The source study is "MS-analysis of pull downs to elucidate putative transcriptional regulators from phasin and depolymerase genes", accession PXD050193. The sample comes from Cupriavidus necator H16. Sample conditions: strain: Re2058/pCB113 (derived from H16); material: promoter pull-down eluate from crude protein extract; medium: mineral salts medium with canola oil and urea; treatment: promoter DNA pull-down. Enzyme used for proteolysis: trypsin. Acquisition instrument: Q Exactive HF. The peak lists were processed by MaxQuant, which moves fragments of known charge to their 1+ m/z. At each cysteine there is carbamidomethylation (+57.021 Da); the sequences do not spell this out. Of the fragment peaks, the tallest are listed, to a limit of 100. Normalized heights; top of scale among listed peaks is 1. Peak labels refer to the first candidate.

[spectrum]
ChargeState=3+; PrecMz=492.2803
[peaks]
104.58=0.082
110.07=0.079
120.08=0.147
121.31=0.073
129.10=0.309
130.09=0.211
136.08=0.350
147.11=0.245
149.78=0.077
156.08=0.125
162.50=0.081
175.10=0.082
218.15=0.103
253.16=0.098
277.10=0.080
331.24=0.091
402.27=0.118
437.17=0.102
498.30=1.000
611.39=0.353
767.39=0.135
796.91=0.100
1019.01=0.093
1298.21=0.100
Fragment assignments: y1-H2O 129.10, y1-NH3 130.09, Y immonium 136.08, y1 147.11, y2 218.15, b2-NH3 253.16, y3 331.24, y4 402.27, internal SDYA 437.17, b4 498.30, b5 611.39, y7 767.39
Candidates, best first:
  IRLDLPSDYAIAK [confident]
PTMs: none
Formula: C67H111N17O20
Error: -0.0 ppm
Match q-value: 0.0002
Source protein: Helix-turn-helix domain-containing protein (H16_B1328, Q0K1K6)
Location: 13-25
Observed mass: 1473.819 Da
Residues whose order the peaks leave open: I1-D4, S7-Y9